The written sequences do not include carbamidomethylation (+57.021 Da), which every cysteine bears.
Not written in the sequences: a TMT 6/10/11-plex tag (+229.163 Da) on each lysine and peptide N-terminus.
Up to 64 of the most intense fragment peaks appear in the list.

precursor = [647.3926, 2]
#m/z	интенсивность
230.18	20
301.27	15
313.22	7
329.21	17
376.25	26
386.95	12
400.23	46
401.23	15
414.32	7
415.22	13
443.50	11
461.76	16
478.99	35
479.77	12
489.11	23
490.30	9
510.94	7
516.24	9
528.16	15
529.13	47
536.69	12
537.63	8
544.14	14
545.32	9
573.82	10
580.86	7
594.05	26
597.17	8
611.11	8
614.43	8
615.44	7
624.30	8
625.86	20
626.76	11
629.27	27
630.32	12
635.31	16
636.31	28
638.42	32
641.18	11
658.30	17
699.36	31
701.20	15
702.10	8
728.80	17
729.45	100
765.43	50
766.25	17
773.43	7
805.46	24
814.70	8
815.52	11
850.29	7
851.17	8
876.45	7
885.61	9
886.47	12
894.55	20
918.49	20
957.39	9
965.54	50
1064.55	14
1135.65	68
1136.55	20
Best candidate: VAEEFLK - 99%
Modifications: only the fixed ones
Molecular formula: C55[13C]8H102N10[15N]2O16
Explained intensity: 36%
Cleavages seen: 6 of 6
Protein's organism: Rattus norvegicus
Specificity: one end was not made by the enzyme
Residues whose order the peaks leave open: none
Annotated peaks:
y4+ 765.43
y6+ 965.54
b3+ 529.13
b2+ 400.23
prec-H2O++ 638.42
y3+ 636.31
y1+ 376.25
b5+ 805.46
y5+ 894.55
b6+ 918.49
b1+ 329.21
b4+ 658.30
y4+ isotope 766.25
b2+ isotope 401.23
a1+ 301.27
y5-H2O+ 876.45

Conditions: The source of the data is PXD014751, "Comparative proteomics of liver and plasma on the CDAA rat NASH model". The sample is from Rattus norvegicus. Sample details: strain: Han Wistar (RjHan:WI); time: 12 weeks on diet; diet: CDAA and CSAA animals mixed in one TMT plex. Digestion was done with trypsin. Measured on Orbitrap Fusion Lumos (CID). Fragments were measured at unit resolution, so match them within 0.5 m/z.